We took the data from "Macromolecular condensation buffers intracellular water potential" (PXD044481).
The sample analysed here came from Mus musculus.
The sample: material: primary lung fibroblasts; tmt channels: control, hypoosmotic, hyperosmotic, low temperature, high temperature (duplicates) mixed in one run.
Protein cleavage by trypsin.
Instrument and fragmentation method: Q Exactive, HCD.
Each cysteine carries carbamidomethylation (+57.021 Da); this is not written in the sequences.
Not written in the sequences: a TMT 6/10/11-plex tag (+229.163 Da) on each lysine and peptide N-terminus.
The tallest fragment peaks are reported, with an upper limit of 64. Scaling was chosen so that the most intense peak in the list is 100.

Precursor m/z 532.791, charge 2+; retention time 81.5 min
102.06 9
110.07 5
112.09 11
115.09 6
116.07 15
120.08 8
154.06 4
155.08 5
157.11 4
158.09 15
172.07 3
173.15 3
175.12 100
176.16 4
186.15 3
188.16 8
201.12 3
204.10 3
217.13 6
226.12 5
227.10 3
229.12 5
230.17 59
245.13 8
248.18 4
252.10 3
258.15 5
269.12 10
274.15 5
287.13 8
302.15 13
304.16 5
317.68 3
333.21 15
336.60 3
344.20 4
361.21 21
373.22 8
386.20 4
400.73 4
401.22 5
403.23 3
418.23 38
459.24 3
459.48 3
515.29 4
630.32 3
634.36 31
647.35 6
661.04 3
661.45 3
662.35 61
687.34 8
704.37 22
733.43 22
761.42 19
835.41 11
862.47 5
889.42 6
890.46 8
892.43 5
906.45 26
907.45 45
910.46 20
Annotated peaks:
mz,ion
175.12,y1
304.16,y2
403.23,y3
647.35,y5
704.37,y6
361.21,b1
418.23,b2
515.29,b3
662.35,b4
761.42,b5
890.46,b6
157.11,y1-H2O
158.09,y1-NH3
287.13,y2-NH3
386.20,y3-NH3
630.32,y5-NH3
687.34,y6-NH3
333.21,a1
634.36,a4
733.43,a5
862.47,a6
155.08,int GP
201.12,int VE-CO
217.13,int PF-CO
229.12,int VE
245.13,int PF
302.15,int GPF
344.20,int PFV
401.22,int GPFV
102.06,Imm-E
112.09,Imm-R-NH3
120.08,Imm-F
230.17,intact tag
Best candidate: MGPFVER
Probability: 0.99
Mods: only the fixed ones | Formula: C45[13C]4H78N11[15N]O12S | Explained intensity: 70% | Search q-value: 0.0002 | Source protein: EH domain-containing protein 2 (Ehd2, Q8BH64) | Location: 419-425 | Order not shown by the fragments: none